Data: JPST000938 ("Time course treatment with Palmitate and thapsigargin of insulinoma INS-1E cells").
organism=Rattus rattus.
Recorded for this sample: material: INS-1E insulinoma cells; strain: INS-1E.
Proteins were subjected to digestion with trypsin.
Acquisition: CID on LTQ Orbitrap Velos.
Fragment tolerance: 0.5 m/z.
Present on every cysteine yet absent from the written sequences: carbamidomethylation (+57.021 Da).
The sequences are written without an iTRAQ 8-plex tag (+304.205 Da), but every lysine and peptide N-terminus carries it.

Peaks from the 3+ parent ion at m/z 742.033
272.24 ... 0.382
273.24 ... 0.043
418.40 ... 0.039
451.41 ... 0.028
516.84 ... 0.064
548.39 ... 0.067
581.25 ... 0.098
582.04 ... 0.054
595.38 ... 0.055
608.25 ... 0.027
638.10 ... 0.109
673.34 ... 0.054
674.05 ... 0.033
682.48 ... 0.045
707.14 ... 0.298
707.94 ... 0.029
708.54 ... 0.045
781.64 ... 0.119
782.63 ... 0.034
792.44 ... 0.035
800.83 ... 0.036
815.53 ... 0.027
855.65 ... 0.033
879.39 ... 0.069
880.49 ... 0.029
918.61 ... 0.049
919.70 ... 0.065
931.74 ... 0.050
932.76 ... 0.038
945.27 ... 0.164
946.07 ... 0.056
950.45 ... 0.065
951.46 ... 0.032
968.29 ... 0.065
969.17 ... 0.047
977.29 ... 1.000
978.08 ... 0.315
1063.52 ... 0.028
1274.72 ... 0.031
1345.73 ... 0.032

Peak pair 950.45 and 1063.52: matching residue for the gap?
The residue mass of leucine or isoleucine (L/I) is 113.08, which matches the gap of 113.07.

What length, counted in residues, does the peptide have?
Residue count: 16.

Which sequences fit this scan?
{"LTYVHNELASM(ox)EEDPR": 0.99}

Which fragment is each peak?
{"272.24": "y2 +PR", "792.44": "y6", "879.39": "y7 +S", "950.45": "y8 +A", "1063.52": "y9 +L", "418.40": "b1 +L", "682.48": "b3 +TY", "918.61": "b5 +VH", "516.84": "b6++ +N", "581.25": "b7++ +E", "1274.72": "b8 +L", "638.10": "b8++", "1345.73": "b9 +A", "673.34": "b9++", "919.70": "b13++", "977.29": "b14++ +D", "781.64": "b4 or b11-H2O++", "880.49": "y7 iso1", "951.46": "y8 iso1"}

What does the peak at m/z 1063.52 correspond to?
The annotation at m/z 1063.52 is y9, which stands for the last 9 residues (LASMEEDPR), charge 1+.

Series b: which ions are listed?
b1, b3, b5, b6, b7, b8, b9, b13 and b14.

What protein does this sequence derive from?
dipeptidyl-peptidase IV (Dpp8, A6J5D8, Rattus norvegicus), residues 243 to 258.

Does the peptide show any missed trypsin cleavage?
The peptide contains none.